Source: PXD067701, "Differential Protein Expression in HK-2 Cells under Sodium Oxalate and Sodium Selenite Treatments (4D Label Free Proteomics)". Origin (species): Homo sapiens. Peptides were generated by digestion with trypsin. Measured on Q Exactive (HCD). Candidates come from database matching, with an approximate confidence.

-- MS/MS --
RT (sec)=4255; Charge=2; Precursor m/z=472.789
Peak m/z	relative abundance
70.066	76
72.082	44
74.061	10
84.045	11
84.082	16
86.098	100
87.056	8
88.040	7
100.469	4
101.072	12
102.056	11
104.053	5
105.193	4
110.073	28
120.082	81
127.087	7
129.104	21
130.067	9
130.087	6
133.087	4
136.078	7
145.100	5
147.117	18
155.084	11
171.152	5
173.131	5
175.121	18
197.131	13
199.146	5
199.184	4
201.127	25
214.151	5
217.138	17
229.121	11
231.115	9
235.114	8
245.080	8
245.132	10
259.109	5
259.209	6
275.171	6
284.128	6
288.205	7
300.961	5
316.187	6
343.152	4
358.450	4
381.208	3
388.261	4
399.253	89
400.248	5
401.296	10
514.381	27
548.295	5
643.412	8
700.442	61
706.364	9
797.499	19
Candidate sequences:
#1 FPGELLLR [very strong, 99%]
Modified residues: none; Calculated monoisotopic mass: 943.5491 Da; Bond coverage: 7 of 7; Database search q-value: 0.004; Measured neutral mass: 943.563 Da; Stretches of unproven order: none
Peak annotations:
immonium P: 70.066
immonium E-H2O: 84.045
immonium L/I: 86.098
immonium E: 102.056
immonium F: 120.082
int(PG-CO): 127.087
int(PG): 155.084
y1+: 175.121
a2+: 217.138
b2+: 245.132
int(PGE): 284.128
y2+: 288.205
y7++: 399.253
y3+: 401.296
y4+: 514.381
y5+: 643.412
y6+: 700.442
y7+: 797.499